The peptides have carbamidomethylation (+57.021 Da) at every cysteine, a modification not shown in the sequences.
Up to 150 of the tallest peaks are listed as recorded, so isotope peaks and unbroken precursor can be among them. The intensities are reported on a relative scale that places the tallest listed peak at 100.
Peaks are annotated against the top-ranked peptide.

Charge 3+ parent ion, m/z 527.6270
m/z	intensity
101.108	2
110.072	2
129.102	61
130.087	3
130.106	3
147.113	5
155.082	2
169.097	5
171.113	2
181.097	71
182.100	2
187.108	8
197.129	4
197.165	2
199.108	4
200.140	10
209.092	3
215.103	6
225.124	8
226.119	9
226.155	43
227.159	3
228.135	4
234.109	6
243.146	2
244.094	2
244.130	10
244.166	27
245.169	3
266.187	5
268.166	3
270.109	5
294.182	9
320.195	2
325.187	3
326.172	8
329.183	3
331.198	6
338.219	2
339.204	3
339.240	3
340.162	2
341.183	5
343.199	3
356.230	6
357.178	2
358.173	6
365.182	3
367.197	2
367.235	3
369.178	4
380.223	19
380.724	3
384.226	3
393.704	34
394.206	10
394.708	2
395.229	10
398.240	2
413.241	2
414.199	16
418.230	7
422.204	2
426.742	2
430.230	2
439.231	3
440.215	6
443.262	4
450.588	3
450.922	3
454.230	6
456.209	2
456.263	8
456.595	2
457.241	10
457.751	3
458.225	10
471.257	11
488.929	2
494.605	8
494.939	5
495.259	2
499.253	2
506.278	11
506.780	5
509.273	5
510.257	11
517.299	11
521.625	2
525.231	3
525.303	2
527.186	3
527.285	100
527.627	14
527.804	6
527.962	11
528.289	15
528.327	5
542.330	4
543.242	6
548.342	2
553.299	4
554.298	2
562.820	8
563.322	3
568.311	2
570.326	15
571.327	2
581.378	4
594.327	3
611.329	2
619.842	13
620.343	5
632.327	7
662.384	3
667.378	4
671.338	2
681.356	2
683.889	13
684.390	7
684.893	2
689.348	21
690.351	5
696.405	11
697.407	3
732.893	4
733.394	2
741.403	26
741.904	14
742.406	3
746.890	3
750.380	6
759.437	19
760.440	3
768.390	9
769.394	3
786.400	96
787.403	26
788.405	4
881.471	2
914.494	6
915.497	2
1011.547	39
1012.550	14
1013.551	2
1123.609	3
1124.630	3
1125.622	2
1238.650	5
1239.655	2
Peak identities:
- 171.113: b1 +[+42.0106]-K
- 215.103: b3^2 +EE
- 689.348: b5 +IF
- 786.400: b6 +P
- 393.704: b6^2
- 914.494: b7 +K
- 457.751: b7^2
- 671.338: b5-H2O
- 768.390: b6-H2O
- 521.625: prec-H2O^3
- 527.627: prec^3
- 101.108: immonium K
- 394.206: b6^2 13C
- 394.708: b6^2 13C2
- 527.962: prec^3 13C
- 528.289: prec^3 13C2
- 690.351: b5 13C
- 769.394: b6-H2O 13C
- 787.403: b6 13C
- 788.405: b6 13C2
- 915.497: b7 13C
Assignment: [+42.0106]-KEEIFPKTVSLFT 85%
PTMs: acetylation on the N-terminus | Molecular formula: C75H117N15O22 | Error: +5.9 ppm | Bond coverage: 5 of 12 | Residues whose order the peaks leave open: I4-F5, T8-T13

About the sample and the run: Species of origin: Borreliella burgdorferi.